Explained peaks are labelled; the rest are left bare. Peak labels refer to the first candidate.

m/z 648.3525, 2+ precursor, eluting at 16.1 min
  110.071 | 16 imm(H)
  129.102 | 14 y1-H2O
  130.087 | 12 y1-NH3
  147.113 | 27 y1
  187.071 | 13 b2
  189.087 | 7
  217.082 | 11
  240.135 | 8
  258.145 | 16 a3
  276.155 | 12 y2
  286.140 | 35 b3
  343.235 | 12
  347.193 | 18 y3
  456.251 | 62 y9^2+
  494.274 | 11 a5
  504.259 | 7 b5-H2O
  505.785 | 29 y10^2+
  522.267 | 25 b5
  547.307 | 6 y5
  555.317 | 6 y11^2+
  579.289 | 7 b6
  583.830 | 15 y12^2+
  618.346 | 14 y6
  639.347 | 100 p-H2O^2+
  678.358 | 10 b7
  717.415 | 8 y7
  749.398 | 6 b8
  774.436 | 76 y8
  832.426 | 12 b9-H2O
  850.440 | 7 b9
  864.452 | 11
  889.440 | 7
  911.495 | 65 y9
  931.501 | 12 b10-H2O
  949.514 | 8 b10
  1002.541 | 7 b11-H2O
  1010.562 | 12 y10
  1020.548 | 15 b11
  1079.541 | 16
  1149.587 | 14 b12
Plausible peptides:
1) EGVVHGVATVAEK [99%]
Theoretical neutral mass: 1294.6881 Da | Bonds covered: 12 of 12 | Neutral mass: 1294.690 Da | Order not fixed by the main ion series: none

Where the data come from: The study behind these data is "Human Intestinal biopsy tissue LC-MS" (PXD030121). Taxon: Homo sapiens. Biopsy ground in liquid nitrogen, TCA/acetone precipitation, urea solubilisation, reduction/alkylation, trypsin digestion; EASY-nLC 1200 nanoflow LC, Orbitrap Exploris 480, label-free. Proteins were cut into peptides with trypsin. MS instrument: Orbitrap Exploris 480 | fragmentation: HCD.